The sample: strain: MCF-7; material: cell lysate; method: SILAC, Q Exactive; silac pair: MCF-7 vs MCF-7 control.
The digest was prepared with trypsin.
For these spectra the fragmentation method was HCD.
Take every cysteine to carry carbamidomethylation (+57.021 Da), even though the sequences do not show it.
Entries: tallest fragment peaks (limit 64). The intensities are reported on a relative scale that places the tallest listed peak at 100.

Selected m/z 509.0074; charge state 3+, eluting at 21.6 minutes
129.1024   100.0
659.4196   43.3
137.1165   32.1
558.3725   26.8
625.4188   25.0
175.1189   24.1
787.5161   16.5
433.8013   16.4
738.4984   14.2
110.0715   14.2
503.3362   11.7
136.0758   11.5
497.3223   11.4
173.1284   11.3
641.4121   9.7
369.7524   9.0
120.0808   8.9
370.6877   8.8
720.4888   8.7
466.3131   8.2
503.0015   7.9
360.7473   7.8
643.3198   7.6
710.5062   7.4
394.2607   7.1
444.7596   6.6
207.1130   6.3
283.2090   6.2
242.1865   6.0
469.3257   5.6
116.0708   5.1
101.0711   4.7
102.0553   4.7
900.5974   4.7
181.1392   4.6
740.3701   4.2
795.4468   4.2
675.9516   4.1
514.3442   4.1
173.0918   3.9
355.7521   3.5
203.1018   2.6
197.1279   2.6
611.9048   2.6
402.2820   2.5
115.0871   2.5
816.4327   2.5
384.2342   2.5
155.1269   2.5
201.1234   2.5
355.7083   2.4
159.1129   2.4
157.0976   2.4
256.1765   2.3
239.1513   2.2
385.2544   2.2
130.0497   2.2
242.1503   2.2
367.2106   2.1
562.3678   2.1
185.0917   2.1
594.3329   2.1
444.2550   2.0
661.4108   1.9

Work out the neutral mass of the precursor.
By the relation M = (m/z − 1.00728) × 3, M is 1524.000 Da.

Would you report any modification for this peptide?
Negative.

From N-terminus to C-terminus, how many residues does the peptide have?
13 residues in total.

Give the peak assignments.
175.12 is y1 +R, 402.28 is y3 +VK, 558.37 is y5 +GV, 659.42 is y6 +T, 787.52 is y7 +K, 394.26 is y7 2+, 900.60 is y8 +I, 256.18 is b2 +VR, 384.23 is b3 +Q, 497.32 is b4 +I, 625.42 is b5 +K, 738.50 is b6 +I, 369.75 is b6 2+, 433.80 is b7 2+ +K, 562.37 is b10 2+ +TGV, 611.90 is b11 2+ +V, 675.95 is b12 2+ +K, 385.25 is y3-NH3, 641.41 is y6-H2O, 239.15 is b2-NH3, 120.08 is b2-NH3 2+, 367.21 is b3-NH3, 720.49 is b6-H2O, 360.75 is b6-H2O 2+, 469.33 is a4, 710.51 is a6, 503.00 is parent-H2O 3+, 503.34 is parent-NH3 3+, 129.10 is int(GV-CO), 157.10 is int(GV), 242.15 is int(QI), 242.19 is int(IK), 101.07 is Imm-Q

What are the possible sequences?
VRQIKIKTGVVKR 99%

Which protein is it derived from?
Tubulin-specific chaperone A (TBCA, O75347), residues 6 to 18.

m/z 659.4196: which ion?
Ion y6 is the peak at m/z 659.4196: the last 6 residues (TGVVKR), charge 1+.

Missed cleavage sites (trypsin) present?
4; cleavage was missed after R2, K5, K7 and K12.

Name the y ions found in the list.
y1, y3, y5, y6, y7 and y8.